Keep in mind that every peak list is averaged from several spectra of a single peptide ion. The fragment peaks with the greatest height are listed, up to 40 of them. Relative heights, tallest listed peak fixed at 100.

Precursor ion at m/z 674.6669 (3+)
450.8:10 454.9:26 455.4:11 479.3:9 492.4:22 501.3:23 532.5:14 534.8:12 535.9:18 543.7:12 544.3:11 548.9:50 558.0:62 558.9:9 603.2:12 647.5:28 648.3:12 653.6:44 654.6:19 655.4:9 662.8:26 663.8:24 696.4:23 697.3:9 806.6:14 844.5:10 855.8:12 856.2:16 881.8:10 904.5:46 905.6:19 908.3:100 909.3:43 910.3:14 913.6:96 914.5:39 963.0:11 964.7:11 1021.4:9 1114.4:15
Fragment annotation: y5 (696.4), y7 (908.3), y7(2+) (454.9), y8 (1021.4), y13(2+) (806.6), y14(2+) (856.2), y15(2+) (913.6), y16(2+) (963.0), b8(2+) (450.8), b9(2+) (501.3), b10 (1114.4), b10(2+) (558.0), y15-18(2+) (904.5), y4 or b10-18(2+) (548.9), y5 M+1 (697.3), y7 M+1 (909.3)
Proposed sequence: PVDVNTHHTLPDFIM(+15.99)NR - 99%
Modified residues: oxidation on M15; Formula: C88H136N26O27S; Intensity explained: 58%; From protein: Aconitate hydratase B (acnB, P36683); Taxon: Escherichia coli

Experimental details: The biological material was derived from Escherichia coli. The peptide ions were fragmented by CID. Fragment tolerance: 0.5 m/z.